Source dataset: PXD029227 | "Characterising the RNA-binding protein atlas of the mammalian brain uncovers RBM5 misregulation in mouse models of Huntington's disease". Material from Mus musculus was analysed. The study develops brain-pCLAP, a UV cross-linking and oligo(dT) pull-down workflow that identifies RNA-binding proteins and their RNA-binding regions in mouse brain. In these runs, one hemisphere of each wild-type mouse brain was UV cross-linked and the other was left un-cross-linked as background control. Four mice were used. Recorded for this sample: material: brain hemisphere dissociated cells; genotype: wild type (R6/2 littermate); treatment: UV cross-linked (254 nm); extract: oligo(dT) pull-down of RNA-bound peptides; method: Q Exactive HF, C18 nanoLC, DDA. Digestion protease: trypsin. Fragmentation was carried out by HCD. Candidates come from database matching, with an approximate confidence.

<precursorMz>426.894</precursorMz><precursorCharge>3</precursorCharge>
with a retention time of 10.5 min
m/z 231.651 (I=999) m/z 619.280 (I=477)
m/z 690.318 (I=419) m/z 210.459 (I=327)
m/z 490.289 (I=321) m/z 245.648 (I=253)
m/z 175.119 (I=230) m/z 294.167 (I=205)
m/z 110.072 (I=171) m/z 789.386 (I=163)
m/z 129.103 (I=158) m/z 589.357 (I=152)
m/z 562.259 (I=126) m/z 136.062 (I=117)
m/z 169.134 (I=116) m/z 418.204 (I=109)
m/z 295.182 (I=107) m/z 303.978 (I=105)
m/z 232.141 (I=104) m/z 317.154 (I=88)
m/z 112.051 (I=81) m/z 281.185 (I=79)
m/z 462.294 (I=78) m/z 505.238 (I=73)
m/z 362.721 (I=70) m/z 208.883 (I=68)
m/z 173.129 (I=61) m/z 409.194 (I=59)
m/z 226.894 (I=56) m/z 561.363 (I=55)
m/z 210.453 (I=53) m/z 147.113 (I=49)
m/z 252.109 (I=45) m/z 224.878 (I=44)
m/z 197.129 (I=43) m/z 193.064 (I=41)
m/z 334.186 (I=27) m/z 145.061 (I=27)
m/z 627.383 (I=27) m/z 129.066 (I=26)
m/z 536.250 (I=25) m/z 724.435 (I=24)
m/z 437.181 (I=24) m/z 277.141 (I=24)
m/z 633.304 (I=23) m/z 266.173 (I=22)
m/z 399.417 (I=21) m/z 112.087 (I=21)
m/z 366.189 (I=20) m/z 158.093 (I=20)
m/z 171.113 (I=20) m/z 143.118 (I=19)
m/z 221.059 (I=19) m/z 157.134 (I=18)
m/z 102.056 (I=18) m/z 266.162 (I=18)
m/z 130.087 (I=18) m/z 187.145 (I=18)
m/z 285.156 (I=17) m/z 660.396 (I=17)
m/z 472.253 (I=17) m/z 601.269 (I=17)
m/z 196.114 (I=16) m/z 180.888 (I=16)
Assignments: Imm-E at 102.056 | Imm-H at 110.072 | Imm-R-NH3 at 112.087 | int. AG at 129.066 | int. VA-CO at 143.118 | int. GS at 145.061 | y1-NH3 at 158.093 | int. PV-CO at 169.134 | int. VA at 171.113 | y1 at 175.119 | b3++ at 196.114 | int. PV at 197.129 | y2 at 232.141 | b4++ at 245.648 | a2 at 266.173 | b2-NH3 at 277.141 | int. VAGG at 285.156 | b2 at 294.167 | b5++ at 295.182 | int. HPV at 334.186 | y4 at 418.204 | a4 at 462.294 | b4 at 490.289 | y5 at 505.238 | a5 at 561.363 | y6 at 562.259 | b5 at 589.357 | y7-H2O at 601.269 | y7 at 619.280 | b6 at 660.396 | y8 at 690.318 | y9 at 789.386
Suggested sequence: RHPVVAGGSGEGR
How sure: high
PTMs: none | Formula: C52H87N21O17 | Calculated monoisotopic mass: 1277.6589 Da | Share of listed intensity explained: 56% | Backbone bonds with an ion: 10 of 12 | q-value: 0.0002 | Protein: La-related protein 1 (Larp1, Q6ZQ58) | Residues: 1015-1027 | Protein's organism: Mus musculus | Measured neutral mass: 1277.660 Da | Order not shown by the fragments: R1-H2, G10-E11